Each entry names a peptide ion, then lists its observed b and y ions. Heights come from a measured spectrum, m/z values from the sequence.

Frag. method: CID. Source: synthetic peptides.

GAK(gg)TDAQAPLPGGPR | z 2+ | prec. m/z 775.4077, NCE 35
    272.172   20 = y2
    329.193   30 = y3
    371.204   160 = b3
    386.215   30 = y4
    472.251   70 = b4
    482.272   40 = y10(2+)
    483.267   999 = y5
    587.278   100 = b5
    596.352   40 = y6
    658.315   150 = b6
    693.404   989 = y7
    711.378   350 = y13(2+)
    746.897   20 = y14(2+)
    764.441   390 = y8
    786.374   110 = b7
    857.411   480 = b8
    892.500   180 = y9
    954.464   20 = b9
    963.537   190 = y10
    1067.548   579 = b10
    1078.564   170 = y11
    1164.601   20 = b11
    1179.612   280 = y12
    1221.622   30 = b12
    1278.644   20 = b13

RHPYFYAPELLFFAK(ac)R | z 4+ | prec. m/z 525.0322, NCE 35
    175.119   20 = y1
    282.169   90 = y4(2+)
    294.167   10 = b2
    345.224   110 = y2
    355.703   450 = y5(2+)
    387.854   20 = b9(3+)
    412.245   130 = y6(2+)
    416.262   330 = y3
    425.549   210 = b10(3+)
    463.243   999 = b11(3+)
    468.230   40 = b7(2+)
    512.266   949 = b12(3+)
    515.282   20 = y12(3+)
    516.756   20 = b8(2+)
    561.289   350 = b13(3+)
    563.330   549 = y4
    581.277   230 = b9(2+)
    581.835   40 = y9(2+)
    584.968   190 = b14(3+)
    601.987   20 = y14(3+)
    637.819   899 = b10(2+)
    641.670   130 = b15(3+)
    694.362   909 = b11(2+)
    710.398   440 = y5
    767.896   330 = b12(2+)
    823.482   30 = y6
    841.430   20 = b13(2+)
    935.452   10 = b7

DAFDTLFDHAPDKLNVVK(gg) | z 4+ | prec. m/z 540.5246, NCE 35
    187.071   50 = b2
    261.156   40 = y1
    334.140   20 = b3
    360.224   10 = y2
    449.167   10 = b4
    499.600   90 = y12(3+)
    513.801   20 = y8(2+)
    529.588   10 = b14(3+)
    531.730   60 = b9(2+)
    570.977   110 = y14(3+)
    609.320   370 = y15(3+)
    658.342   999 = y16(3+)
    682.021   30 = y17(3+)

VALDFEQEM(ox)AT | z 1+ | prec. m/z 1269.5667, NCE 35
    546.292   10 = b5
    595.239   50 = y5
    675.335   30 = b6
    724.282   30 = y6
    803.393   120 = b7
    871.350   50 = y7
    932.436   210 = b8
    986.377   20 = y8
    1079.471   360 = b9
    1099.461   80 = y9
    1150.509   999 = b10

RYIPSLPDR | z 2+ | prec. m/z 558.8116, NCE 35
    175.119   330 = y1
    309.174   30 = b5(2+)
    320.172   40 = b2
    342.687   30 = y6(2+)
    387.199   80 = y3
    399.229   10 = y7(2+)
    433.256   120 = b3
    500.283   30 = y4
    530.309   40 = b4
    587.315   30 = y5
    617.341   60 = b5
    684.367   360 = y6
    730.425   420 = b6
    797.452   130 = y7
    942.504   999 = b8
    960.515   300 = y8

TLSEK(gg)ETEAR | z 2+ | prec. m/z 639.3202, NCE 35
    215.139   40 = b2
    246.156   110 = y2
    302.171   10 = b3
    375.199   50 = y3
    424.217   100 = y6(2+)
    431.214   10 = b4
    476.246   120 = y4
    488.738   40 = y7(2+)
    532.254   999 = y8(2+)
    588.796   40 = y9(2+)
    605.289   180 = y5
    673.352   60 = b5
    802.394   60 = b6
    847.427   120 = y6
    903.442   30 = b7
    976.469   60 = y7
    1032.484   90 = b8
    1063.501   310 = y8
    1103.521   30 = b9

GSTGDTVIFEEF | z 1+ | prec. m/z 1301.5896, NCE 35
    418.157   20 = b5
    424.171   10 = y3
    519.205   80 = b6
    571.240   40 = y4
    618.273   130 = b7
    684.324   150 = y5
    731.357   360 = b8
    783.392   60 = y6
    878.425   300 = b9
    884.440   50 = y7
    1007.468   509 = b10
    1056.488   20 = y9
    1136.511   999 = b11
    1157.536   100 = y10
    1244.568   40 = y11